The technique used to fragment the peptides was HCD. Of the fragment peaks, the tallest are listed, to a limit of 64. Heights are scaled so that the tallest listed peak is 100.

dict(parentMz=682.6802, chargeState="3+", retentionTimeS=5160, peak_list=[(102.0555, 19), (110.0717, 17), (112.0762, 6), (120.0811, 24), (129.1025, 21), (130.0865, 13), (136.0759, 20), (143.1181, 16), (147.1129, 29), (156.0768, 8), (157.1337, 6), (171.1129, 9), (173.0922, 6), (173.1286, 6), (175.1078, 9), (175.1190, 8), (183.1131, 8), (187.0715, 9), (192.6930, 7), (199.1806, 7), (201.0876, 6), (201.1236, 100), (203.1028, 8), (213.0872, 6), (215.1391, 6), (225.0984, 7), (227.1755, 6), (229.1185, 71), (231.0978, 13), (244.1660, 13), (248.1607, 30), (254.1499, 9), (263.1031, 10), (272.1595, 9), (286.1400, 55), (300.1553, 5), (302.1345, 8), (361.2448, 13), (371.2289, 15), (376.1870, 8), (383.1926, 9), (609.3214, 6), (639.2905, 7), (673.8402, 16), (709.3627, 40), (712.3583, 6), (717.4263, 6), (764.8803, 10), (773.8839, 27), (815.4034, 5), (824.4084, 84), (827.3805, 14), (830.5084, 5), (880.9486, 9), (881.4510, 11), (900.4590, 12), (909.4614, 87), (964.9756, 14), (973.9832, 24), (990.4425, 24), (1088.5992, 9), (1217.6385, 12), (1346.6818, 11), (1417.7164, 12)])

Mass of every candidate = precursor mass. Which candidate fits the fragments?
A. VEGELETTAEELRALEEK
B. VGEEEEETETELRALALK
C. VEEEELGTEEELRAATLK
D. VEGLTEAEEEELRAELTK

D (VEGLTEAEEEELRAELTK).

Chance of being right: 0.99
Fragment assignments:
102.0555  E immonium
129.1025  y1-H2O
130.0865  y1-NH3
143.1181  internal GL-CO
147.1129  y1
171.1129  internal GL
173.0922  internal EA-CO
187.0715  internal EG
201.0876  internal EA
201.1236  a2
203.1028  internal TE-CO
213.0872  internal TE-H2O
215.1391  internal LT
229.1185  b2
231.0978  internal TE
248.1607  y2
272.1595  y5-H2O++
286.1400  b3
300.1553  internal EGL
302.1345  internal TEA
361.2448  y3
609.3214  y10++
673.8402  y11++
709.3627  y12++
717.4263  y6
764.8803  y13-H2O++
773.8839  y13++
815.4034  y14-H2O++
824.4084  y14++
830.5084  y7
880.9486  y15++
881.4510  y15++ 13C
900.4590  y16-H2O++
909.4614  y16++
964.9756  y17-H2O++
973.9832  y17++
1088.5992  y9
1217.6385  y10
1346.6818  y11
1417.7164  y12